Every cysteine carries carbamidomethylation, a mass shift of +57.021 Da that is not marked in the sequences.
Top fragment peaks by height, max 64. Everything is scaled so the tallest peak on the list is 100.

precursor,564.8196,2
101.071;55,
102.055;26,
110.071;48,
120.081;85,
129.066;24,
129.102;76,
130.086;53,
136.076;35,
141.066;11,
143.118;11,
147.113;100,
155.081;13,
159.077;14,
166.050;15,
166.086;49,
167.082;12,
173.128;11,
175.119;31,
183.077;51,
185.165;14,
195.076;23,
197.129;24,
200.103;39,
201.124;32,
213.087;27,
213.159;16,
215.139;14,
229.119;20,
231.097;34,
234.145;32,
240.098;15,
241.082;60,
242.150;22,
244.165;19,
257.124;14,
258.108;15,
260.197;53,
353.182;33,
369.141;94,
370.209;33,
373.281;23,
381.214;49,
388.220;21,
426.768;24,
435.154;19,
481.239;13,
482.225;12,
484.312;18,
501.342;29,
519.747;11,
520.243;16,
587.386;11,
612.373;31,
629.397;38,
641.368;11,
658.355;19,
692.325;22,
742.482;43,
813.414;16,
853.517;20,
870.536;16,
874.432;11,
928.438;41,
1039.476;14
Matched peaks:
  147.113 y(1) +K
  260.197 y(2) +L
  373.281 y(3) +I
  501.342 y(4) +Q
  629.397 y(5) +Q
  742.482 y(6) +L
  870.536 y(7) +Q
  129.102 y(1)-H2O
  130.086 y(1)-NH3
  484.312 y(4)-NH3
  612.373 y(5)-NH3
  853.517 y(7)-NH3
  241.082 b(2)-H2O
  369.141 b(3)-H2O
  482.225 b(4)-H2O
  102.055 a(1)
  231.097 a(2)
  370.209 QLQ internal
  101.071 immonium Q
Proposed sequence: EEQLQQILK 99%
Modifications: none
Chemical formula: C49H85N13O17
Calculated mass: 1127.6186 Da
Mass error: +5.3 ppm
Intensity explained: 43%
From protein: CDK-activating kinase assembly factor MAT1 (MNAT1, P51948)
Location: 168-176
Taxon: Homo sapiens
Likely also present: AQDGDFIFSK, charge 2, m/z 564.27; its peaks: b(2) 200.103, y(2) 234.145, y(3) 381.214, y(5) 641.368, y(7) 813.414, y(8) 928.438

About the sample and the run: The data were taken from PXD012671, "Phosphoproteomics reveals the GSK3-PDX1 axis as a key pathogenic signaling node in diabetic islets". The study's record names Homo sapiens and Mus musculus. SDC lysis, single-step reduction/alkylation, tryptic digestion (iST); phosphopeptides enriched with TiO2 (EasyPhos); single-run LC-MS/MS without prefractionation on Q Exactive. Enzyme used for proteolysis: trypsin. For these measurements the instrument was Q Exactive and fragmentation was done by HCD.